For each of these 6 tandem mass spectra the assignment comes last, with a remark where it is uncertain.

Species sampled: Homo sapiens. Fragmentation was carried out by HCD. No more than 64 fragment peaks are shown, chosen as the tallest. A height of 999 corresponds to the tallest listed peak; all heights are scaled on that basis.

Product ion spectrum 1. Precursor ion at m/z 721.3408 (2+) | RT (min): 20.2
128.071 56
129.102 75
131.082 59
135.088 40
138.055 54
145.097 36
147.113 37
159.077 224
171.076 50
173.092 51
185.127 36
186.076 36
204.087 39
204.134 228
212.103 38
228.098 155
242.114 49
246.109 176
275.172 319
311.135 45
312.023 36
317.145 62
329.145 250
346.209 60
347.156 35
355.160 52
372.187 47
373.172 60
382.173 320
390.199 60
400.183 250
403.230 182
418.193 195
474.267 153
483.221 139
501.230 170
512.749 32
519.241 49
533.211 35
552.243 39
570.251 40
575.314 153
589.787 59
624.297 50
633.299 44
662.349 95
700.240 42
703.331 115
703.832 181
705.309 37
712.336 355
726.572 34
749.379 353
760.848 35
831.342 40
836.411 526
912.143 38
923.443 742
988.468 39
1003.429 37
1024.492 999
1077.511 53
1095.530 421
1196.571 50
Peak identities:
m/z 147.113: y1+ +K
m/z 204.134: y2+ +G
m/z 275.172: y3+ +A
m/z 346.209: y4+ +A
m/z 403.230: y5+ +G
m/z 474.267: y6+ +A
m/z 575.314: y7+ +T
m/z 662.349: y8+ +S
m/z 749.379: y9+ +S
m/z 836.411: y10+ +S
m/z 923.443: y11+ +S
m/z 1024.492: y12+ +T
m/z 512.749: y12++
m/z 1095.530: y13+ +A
m/z 1196.571: y14+ +T
m/z 159.077: b2+ +TG
m/z 246.109: b3+ +S
m/z 347.156: b4+ +T
m/z 418.193: b5+ +A
m/z 519.241: b6+ +T
m/z 129.102: y1-H2O+
m/z 1077.511: y13-H2O+
m/z 589.787: y14-H2O++
m/z 633.299: y15-H2O++
m/z 228.098: b3-H2O+
m/z 329.145: b4-H2O+
m/z 400.183: b5-H2O+
m/z 501.230: b6-H2O+
m/z 131.082: a2+
m/z 390.199: a5+
m/z 712.336: prec-H2O++
m/z 145.097: int. TA-CO
m/z 173.092: int. TA
m/z 317.145: int. GSTA
Rank 1: TGSTATSSSSTAGAAGK, very high

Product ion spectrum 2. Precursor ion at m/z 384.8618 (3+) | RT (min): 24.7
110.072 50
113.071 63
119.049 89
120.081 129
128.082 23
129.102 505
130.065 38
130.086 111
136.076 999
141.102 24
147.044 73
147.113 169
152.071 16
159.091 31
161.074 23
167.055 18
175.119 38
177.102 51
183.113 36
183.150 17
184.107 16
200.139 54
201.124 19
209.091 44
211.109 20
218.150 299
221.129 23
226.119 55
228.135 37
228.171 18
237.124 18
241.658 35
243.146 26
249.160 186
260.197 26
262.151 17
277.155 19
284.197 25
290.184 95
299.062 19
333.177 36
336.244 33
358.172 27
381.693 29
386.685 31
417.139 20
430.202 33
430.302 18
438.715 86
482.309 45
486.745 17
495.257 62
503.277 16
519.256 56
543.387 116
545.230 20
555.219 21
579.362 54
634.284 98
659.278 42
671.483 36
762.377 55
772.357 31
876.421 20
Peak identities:
m/z 147.113: y1+ +K
m/z 218.150: y2+ +A
m/z 333.177: y3+ +D
m/z 519.256: y4+ +W
m/z 634.284: y5+ +D
m/z 762.377: y6+ +K
m/z 381.693: y6++
m/z 876.421: y7+ +N
m/z 438.715: y7++
m/z 495.257: y8++ +L
m/z 277.155: b2+ +YL
m/z 129.102: y1-H2O+
m/z 130.086: y1-NH3+
m/z 200.139: y2-H2O+
m/z 201.124: y2-NH3+
m/z 430.202: y7-NH3++
m/z 486.745: y8-NH3++
m/z 249.160: a2+
m/z 228.135: int. LN
m/z 243.146: int. NK
m/z 358.172: int. NKD
m/z 417.139: int. DWD
m/z 136.076: Imm-Y
m/z 159.091: Imm-W
Rank 1: YLNKDWDAK, very high

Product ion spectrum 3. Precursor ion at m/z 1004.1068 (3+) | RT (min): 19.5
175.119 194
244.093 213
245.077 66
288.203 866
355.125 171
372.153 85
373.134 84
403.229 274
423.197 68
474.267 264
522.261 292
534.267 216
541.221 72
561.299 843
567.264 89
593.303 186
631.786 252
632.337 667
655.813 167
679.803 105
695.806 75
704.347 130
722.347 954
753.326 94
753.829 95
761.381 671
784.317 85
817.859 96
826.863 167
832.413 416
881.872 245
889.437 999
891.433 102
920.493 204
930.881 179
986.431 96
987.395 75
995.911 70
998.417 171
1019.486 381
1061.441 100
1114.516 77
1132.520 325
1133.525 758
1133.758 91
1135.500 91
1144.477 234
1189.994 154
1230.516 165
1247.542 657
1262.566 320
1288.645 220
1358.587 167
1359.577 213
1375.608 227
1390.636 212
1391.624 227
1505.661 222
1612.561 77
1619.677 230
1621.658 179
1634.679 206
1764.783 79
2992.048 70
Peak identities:
m/z 175.119: y1+ +R
m/z 288.203: y2+ +L
m/z 403.229: y3+ +D
m/z 474.267: y4+ +A
m/z 561.299: y5+ +S
m/z 632.337: y6+ +A
m/z 761.381: y7+ +E
m/z 832.413: y8+ +A
m/z 889.437: y9+ +G
m/z 1132.520: y11+ +EN
m/z 1247.542: y12+ +D
m/z 1375.608: y13+ +Q
m/z 1619.677: y15+ +DE
m/z 995.911: y18++ +NEQ
m/z 1144.477: y21++ +PAE
m/z 423.197: b4+
m/z 522.261: b5+ +V
m/z 593.303: b6+ +A
m/z 722.347: b7+ +E
m/z 1019.486: b10+ +PAE
m/z 1133.525: b11+ +N
m/z 567.264: b11++
m/z 1262.566: b12+ +E
m/z 631.786: b12++
m/z 1390.636: b13+ +Q
m/z 695.806: b13++
m/z 1505.661: b14+ +D
m/z 753.326: b14++
m/z 1634.679: b15+ +E
m/z 817.859: b15++
m/z 881.872: b16++ +Q
m/z 1114.516: y11-H2O+
m/z 1230.516: y12-NH3+
m/z 1358.587: y13-NH3+
m/z 679.803: y13-NH3++
m/z 987.395: y18-NH3++
m/z 704.347: b7-H2O+
m/z 930.881: b17-NH3++
m/z 244.093: int. EN
m/z 245.077: int. DE
m/z 355.125: int. ENE-H2O
m/z 372.153: int. NEQ
m/z 373.134: int. ENE
m/z 534.267: int. PHVAE
m/z 541.221: int. PAENE
m/z 753.829: b14++ iso1
Rank 1: STPHVAEPAENEQDEQDENGAEASADLR with an M+1 precursor, high

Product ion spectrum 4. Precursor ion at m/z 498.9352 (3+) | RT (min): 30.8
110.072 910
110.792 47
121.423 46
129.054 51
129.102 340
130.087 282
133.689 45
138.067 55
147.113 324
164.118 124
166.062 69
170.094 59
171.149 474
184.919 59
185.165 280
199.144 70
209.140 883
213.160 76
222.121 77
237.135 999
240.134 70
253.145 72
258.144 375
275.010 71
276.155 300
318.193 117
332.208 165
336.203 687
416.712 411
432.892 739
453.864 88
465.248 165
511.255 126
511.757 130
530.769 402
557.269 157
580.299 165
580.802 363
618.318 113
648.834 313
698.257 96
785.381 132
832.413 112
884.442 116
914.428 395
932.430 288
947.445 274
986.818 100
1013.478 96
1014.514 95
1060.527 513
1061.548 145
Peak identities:
m/z 147.113: y1+ +K
m/z 276.155: y2+ +E
m/z 618.318: y5+ +RGE
m/z 832.413: y7+ +VD
m/z 416.712: y7++
m/z 947.445: y8+ +D
m/z 1060.527: y9+ +I
m/z 530.769: y9++
m/z 580.299: y10++ +V
m/z 648.834: y11++ +H
m/z 432.892: y11+++
m/z 199.144: b2+ +VV
m/z 336.203: b3+ +H
m/z 129.102: y1-H2O+
m/z 130.087: y1-NH3+
m/z 258.144: y2-H2O+
m/z 318.193: b3-H2O+
m/z 171.149: a2+
m/z 185.165: int. VI-CO
m/z 209.140: int. VH-CO
m/z 213.160: int. VI
m/z 237.135: int. VH
m/z 465.248: int. HVID
m/z 110.072: Imm-H
Rank 1: VVHVIDVDRGEEK, very high

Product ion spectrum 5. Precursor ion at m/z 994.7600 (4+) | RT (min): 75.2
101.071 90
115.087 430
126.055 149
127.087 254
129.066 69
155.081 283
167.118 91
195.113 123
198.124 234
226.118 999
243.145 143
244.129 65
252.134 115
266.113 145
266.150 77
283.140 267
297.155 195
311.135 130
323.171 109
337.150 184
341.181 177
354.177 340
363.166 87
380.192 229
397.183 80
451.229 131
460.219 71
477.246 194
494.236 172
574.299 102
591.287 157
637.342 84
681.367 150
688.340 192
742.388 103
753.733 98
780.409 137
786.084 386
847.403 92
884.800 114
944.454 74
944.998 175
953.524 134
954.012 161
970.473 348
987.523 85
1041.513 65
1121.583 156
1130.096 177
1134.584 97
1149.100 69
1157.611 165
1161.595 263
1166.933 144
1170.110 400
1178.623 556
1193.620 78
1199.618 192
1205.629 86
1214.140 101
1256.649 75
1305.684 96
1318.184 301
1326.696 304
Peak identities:
m/z 244.129: y2+ +PQ
m/z 341.181: y3+ +P
m/z 681.367: y6+ +PSR
m/z 637.342: y12++
m/z 1130.096: y22++
m/z 753.733: y22+++
m/z 1178.623: y23++ +P
m/z 786.084: y23+++
m/z 1214.140: y24++ +A
m/z 1326.696: y26++ +PQ
m/z 884.800: y26+++
m/z 1134.584: y34+++
m/z 1166.933: y35+++ +P
m/z 226.118: b2+ +PQ
m/z 283.140: b3+ +G
m/z 380.192: b4+ +P
m/z 477.246: b5+ +P
m/z 574.299: b6+ +P
m/z 742.388: b8+ +PA
m/z 970.473: b11+ +GGN
m/z 129.066: y1-H2O+
m/z 323.171: y3-H2O+
m/z 1256.649: y12-NH3+
m/z 944.998: y18-NH3++
m/z 1121.583: y22-NH3++
m/z 1170.110: y23-NH3++
m/z 1205.629: y24-NH3++
m/z 1318.184: y26-NH3++
m/z 266.113: b3-NH3+
m/z 363.166: b4-NH3+
m/z 460.219: b5-NH3+
m/z 198.124: a2+
m/z 127.087: int. GP-CO
m/z 155.081: int. GP
m/z 167.118: int. PP-CO
m/z 195.113: int. PP
m/z 252.134: int. GPP
m/z 266.150: int. PPA
m/z 297.155: int. PQA
m/z 354.177: int. PQQ
m/z 397.183: int. GNPQ
m/z 451.229: int. PQQP
m/z 494.236: int. PPAGGN
m/z 101.071: Imm-Q
Rank 1: PQGPPPPAGGNPQQPQAPPAGQPQGPPRPPQGGRPSRPPQ with an M+1 precursor, moderate; PQGPPPPAGGNPQQ[+0.9840]PQAPPAGQPQGPPRPPQGGRPSRPPQ, very low; PQGPPPPAGGNPQ[+0.9840]QPQAPPAGQPQGPPRPPQGGRPSRPPQ, very low

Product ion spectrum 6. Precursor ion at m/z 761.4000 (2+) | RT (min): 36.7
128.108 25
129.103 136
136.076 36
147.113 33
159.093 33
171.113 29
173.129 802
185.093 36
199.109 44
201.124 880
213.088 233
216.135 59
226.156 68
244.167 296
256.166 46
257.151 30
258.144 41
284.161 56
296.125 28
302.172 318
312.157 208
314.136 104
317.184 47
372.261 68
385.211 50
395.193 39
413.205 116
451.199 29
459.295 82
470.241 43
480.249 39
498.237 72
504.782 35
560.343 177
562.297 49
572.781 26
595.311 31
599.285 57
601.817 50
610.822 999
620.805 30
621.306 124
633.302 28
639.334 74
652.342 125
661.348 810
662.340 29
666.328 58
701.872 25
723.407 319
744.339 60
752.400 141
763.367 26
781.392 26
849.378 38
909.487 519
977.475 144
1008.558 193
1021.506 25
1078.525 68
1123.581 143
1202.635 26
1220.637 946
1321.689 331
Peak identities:
m/z 147.113: y1+ +K
m/z 244.167: y2+ +P
m/z 372.261: y3+ +K
m/z 459.295: y4+ +S
m/z 560.343: y5+ +T
m/z 723.407: y6+ +Y
m/z 909.487: y7+ +W
m/z 1008.558: y8+ +V
m/z 504.782: y8++
m/z 1123.581: y9+ +D
m/z 562.297: y9++
m/z 1220.637: y10+ +P
m/z 610.822: y10++
m/z 1321.689: y11+ +T
m/z 661.348: y11++
m/z 201.124: b2+ +TV
m/z 302.172: b3+ +T
m/z 129.103: y1-H2O+
m/z 226.156: y2-H2O+
m/z 1202.635: y10-H2O+
m/z 601.817: y10-H2O++
m/z 652.342: y11-H2O++
m/z 701.872: y12-H2O++
m/z 284.161: b3-H2O+
m/z 595.311: b6-H2O+
m/z 781.392: b7-H2O+
m/z 173.129: a2+
m/z 752.400: prec-H2O++
m/z 171.113: int. TP-CO
m/z 185.093: int. PD-CO
m/z 199.109: int. TP
m/z 213.088: int. PD
m/z 216.135: int. SK
m/z 296.125: int. TPD-H2O
m/z 312.157: int. PDV
m/z 314.136: int. TPD
m/z 317.184: int. TSK
m/z 413.205: int. VTPD
m/z 451.199: int. WYT
m/z 480.249: int. YTSK
m/z 498.237: int. PDVW
m/z 136.076: Imm-Y
m/z 159.093: Imm-W
Rank 1: TVTPDVWYTSKPK, high